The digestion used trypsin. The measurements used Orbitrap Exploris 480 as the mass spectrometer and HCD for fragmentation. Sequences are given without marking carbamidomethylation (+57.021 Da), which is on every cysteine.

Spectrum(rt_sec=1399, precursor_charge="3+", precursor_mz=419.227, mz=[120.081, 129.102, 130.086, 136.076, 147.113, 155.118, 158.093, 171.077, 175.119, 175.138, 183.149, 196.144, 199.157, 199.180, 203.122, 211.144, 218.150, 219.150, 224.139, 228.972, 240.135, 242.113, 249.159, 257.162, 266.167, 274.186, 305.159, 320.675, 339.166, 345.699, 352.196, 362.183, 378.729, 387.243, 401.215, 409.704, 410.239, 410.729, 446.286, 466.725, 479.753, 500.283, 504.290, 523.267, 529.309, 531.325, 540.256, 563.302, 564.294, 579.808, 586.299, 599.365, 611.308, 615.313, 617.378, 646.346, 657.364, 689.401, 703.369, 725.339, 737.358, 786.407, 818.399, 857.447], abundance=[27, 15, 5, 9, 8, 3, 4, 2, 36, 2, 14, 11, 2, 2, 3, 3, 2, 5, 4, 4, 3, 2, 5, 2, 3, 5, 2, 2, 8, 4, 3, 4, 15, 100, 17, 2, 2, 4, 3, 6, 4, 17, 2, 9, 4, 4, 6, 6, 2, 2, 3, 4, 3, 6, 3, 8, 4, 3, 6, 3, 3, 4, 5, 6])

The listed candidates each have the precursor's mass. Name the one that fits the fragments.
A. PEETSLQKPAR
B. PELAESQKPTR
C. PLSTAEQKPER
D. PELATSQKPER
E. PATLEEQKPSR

Option: C; peptide: PLSTAEQKPER.

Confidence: 99%
Annotation: 175.119 y1, 401.215 y3, 183.149 a2, 523.267 y9++, 857.447 y7, 529.309 y4, 479.753 y8++, 786.407 y6, 158.093 y1-NH3, 657.364 y5, 211.144 b2, 320.675 y5-NH3++, 579.808 y10++